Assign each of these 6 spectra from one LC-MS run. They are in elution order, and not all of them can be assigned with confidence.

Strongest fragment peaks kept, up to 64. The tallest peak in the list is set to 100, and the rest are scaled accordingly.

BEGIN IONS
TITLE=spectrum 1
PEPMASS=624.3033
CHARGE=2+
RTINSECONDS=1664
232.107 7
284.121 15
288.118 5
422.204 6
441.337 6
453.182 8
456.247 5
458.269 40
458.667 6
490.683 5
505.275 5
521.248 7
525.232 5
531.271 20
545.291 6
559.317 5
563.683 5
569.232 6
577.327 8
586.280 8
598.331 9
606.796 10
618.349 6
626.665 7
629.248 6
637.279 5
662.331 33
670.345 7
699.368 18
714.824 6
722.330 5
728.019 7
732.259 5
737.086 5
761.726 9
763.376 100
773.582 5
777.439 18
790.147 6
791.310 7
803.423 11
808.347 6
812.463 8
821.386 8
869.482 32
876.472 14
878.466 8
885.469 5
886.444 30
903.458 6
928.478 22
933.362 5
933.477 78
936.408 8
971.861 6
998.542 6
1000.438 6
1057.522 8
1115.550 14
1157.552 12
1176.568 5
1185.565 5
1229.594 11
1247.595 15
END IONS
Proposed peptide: GEQGLTGM[+15.9949]P[+15.9949]GIR
Assignment confidence: 0.70
Fragment annotation: {"y4": 458.269, "y10 2+": 531.271, "b6": 586.280, "y6-CH4SO": 598.331, "y6": 662.331, "y7": 763.376, "y8-CH4SO": 812.463, "y9-CH4SO": 869.482, "y9": 933.477, "parent": 1247.595}

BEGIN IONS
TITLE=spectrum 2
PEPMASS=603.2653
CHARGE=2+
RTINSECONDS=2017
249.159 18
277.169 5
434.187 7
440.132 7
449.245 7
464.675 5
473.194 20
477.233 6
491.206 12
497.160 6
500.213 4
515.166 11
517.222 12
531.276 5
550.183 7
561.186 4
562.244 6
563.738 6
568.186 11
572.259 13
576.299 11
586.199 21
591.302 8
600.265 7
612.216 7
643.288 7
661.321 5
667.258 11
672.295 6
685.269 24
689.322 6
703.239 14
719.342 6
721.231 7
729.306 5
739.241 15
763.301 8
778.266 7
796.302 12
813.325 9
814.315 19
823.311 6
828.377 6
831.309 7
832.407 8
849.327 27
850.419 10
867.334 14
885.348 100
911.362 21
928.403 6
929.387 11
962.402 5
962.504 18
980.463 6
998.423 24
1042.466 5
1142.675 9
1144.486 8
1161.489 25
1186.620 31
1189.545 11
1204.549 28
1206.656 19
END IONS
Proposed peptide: YLAEVATGDDK, carrying an aluminium ion in place of three protons (+23.958 Da) at an undetermined site
Assignment confidence: 0.40
Fragment annotation: {"a2": 249.159, "y4-H2O": 440.132, "b4": 477.233, "b5": 576.299, "y6-H2O": 612.216, "y7": 729.306, "y9-H2O": 911.362, "y9": 929.387, "y10": 1042.466}

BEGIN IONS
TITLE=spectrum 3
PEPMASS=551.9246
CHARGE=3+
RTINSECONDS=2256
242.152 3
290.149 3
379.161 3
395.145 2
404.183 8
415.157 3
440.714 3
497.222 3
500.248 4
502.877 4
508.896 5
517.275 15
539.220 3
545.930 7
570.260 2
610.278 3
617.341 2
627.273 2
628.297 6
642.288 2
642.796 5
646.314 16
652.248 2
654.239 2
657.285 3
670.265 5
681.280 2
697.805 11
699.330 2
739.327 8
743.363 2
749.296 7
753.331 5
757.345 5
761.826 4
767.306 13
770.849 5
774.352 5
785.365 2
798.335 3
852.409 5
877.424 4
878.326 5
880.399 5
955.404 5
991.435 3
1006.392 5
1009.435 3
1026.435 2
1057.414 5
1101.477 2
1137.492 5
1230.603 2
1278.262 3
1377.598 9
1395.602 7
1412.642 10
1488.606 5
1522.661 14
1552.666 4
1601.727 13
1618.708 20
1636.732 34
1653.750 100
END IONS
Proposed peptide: LQEKEDLQELNDR with an aluminium ion in place of three protons (+23.958 Da) (unlocalised)
Assignment confidence: 0.90
Fragment annotation: {"b2": 242.152, "y2": 290.149, "y3": 404.183, "y4-NH3": 500.248, "y4": 517.275, "parent-H2O 3+": 545.930, "y5-H2O": 628.297, "y10 2+": 642.288, "y5": 646.314, "y11-H2O 2+": 697.805, "b6-H2O": 749.296, "y6-NH3": 757.345, "y12-H2O 2+": 761.826, "b6": 767.306, "y12 2+": 770.849, "a7": 852.409, "b7": 880.399, "b8-NH3": 991.435, "y8-NH3": 1009.435, "y8": 1026.435, "b9": 1137.492, "y11-NH3": 1395.602, "y11": 1412.642, "y12-H2O": 1522.661}

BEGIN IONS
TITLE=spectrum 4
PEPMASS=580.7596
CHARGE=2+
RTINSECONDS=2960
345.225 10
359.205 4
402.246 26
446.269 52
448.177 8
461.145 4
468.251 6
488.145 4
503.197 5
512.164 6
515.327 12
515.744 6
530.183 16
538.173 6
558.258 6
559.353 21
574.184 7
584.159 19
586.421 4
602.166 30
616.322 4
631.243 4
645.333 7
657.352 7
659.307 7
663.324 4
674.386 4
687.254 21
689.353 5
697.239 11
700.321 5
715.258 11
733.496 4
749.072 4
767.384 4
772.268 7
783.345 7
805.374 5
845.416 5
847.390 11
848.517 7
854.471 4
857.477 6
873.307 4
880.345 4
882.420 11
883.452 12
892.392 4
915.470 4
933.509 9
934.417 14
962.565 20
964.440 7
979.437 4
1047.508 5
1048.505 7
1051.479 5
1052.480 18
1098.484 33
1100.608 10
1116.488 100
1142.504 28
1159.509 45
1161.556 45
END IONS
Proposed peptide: SM[+15.9949]VEDITGLR plus an aluminium ion in place of three protons (+23.958 Da), site not determined
Assignment confidence: 0.90
Fragment annotation: {"y3": 345.225, "y4": 446.269, "b5-CH4SO": 538.173, "y5": 559.353, "b5-H2O": 584.159, "b5": 602.166, "y6-NH3": 657.352, "y6": 674.386, "a6": 687.254, "b6-H2O": 697.239, "b6": 715.258, "b8": 873.307}

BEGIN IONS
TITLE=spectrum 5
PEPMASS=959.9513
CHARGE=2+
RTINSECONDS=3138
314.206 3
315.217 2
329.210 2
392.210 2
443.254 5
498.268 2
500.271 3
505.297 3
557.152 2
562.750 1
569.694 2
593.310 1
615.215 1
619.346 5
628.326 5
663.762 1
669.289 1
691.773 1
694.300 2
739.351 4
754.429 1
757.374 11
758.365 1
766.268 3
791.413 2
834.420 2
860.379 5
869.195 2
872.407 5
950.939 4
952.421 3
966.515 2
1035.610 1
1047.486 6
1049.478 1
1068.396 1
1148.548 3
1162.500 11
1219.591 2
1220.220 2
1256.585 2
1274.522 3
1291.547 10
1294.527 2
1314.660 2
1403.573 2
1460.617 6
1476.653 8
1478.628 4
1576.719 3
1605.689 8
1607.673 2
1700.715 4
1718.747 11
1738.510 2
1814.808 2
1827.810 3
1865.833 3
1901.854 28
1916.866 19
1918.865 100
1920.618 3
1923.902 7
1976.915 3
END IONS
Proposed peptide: no confident match

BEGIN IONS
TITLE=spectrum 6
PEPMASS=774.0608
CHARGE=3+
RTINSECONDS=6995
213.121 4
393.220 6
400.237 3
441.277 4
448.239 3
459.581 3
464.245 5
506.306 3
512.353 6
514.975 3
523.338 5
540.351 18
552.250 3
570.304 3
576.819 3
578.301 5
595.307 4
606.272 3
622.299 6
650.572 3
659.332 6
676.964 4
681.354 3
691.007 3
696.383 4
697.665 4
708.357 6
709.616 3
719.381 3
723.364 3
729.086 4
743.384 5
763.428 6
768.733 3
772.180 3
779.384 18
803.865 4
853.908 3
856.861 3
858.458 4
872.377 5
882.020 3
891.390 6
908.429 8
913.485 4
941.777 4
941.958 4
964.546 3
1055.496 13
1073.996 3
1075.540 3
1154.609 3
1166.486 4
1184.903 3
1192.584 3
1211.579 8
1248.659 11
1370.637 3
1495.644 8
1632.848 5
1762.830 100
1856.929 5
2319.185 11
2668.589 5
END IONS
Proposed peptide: AKQIVW[+15.9949]NGPVGVFEWEAFAR
Assignment confidence: 0.40
Fragment annotation: {"y3": 393.220, "b4": 441.277, "b8-H2O 2+": 448.239, "a5": 512.353, "b5": 540.351, "y6": 779.384, "y7-NH3": 891.390, "y7": 908.429, "b8": 913.485, "y8": 1055.496, "y10": 1211.579, "b12-NH3": 1248.659, "y15-H2O": 1762.830, "b16": 1856.929}

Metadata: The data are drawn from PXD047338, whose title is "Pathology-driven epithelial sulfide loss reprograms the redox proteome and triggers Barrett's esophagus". Derived from Homo sapiens. The study examines protein persulfidation and total proteome changes in esophageal epithelium across healthy squamous, reflux-exposed (GERD) and metaplastic (Barrett's esophagus) tissue from patients. Experimental models altering hydrogen sulfide levels are also used. Sample conditions: material: esophageal biopsy. Proteins were proteolysed with trypsin. Instrument used: timsTOF Pro 2.